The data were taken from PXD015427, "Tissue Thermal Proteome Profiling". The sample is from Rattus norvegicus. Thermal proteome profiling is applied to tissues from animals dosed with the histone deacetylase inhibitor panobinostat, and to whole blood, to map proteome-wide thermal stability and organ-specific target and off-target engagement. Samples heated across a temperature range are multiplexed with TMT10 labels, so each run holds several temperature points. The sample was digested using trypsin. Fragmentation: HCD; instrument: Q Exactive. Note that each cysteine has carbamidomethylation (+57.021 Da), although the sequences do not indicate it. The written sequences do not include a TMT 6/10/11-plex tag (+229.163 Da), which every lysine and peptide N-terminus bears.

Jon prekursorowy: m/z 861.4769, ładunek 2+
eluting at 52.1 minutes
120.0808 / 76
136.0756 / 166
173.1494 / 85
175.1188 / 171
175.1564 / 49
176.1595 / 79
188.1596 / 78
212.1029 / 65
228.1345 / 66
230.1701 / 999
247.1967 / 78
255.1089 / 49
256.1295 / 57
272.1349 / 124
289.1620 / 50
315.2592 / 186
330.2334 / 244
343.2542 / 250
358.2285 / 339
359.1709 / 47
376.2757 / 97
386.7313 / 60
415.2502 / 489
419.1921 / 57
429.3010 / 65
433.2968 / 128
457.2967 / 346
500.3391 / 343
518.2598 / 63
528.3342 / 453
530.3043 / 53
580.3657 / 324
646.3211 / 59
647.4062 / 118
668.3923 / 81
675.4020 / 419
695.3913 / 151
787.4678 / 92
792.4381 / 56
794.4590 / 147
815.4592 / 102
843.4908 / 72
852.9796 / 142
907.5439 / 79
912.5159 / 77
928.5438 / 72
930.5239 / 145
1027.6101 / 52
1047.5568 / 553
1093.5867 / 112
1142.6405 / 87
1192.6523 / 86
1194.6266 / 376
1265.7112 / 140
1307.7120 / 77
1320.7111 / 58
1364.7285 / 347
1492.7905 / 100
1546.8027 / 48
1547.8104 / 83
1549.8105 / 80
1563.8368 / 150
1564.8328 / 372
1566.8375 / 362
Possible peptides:
1. QGIFPASYVQINR (99%)
PTMs: only the fixed ones | Formula: C76[13C]4H125N20[15N]O21 | Calculated mass: 1720.9463 Da | Matched intensity: 59% | Backbone bonds with an ion: 11 of 12 | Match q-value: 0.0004 | Protein: Vinexin (Sorbs3, A6HTJ5) | Position in protein: 565-577 | Order taken from the database: P5-A6
Fragment assignments: {"120.08": "imm. F", "136.08": "imm. Y", "175.12": "y(1)", "228.13": "internal VQ", "230.17": "cleaved tag", "256.13": "internal PAS", "272.13": "y(2)-NH3", "289.16": "y(2)", "330.23": "a(1)", "358.23": "b(1)", "415.25": "b(2)", "419.19": "internal PASY", "500.34": "a(3)", "518.26": "internal PASYV", "528.33": "b(3)", "530.30": "y(4)", "646.32": "internal PASYVQ", "647.41": "a(4)", "675.40": "b(4)", "792.44": "y(6)", "843.49": "b(6)", "912.52": "b(7)-H2O", "930.52": "b(7)", "1047.56": "y(9)", "1093.59": "b(8)", "1192.65": "b(9)", "1194.63": "y(10)", "1307.71": "y(11)", "1320.71": "b(10)", "1364.73": "y(12)"}
Probable second peptide in the scan: LNPNFLVDFGK/2 at m/z 861.50, with y(1) 376.28, y(2) 433.30, b(2) 457.30, y(3) 580.37, b(4) 668.39, y(4) 695.39, y(5) 794.46, b(5) 815.46, y(6) 907.54, b(6) 928.54, b(7) 1027.61, b(8) 1142.64, y(9) 1265.71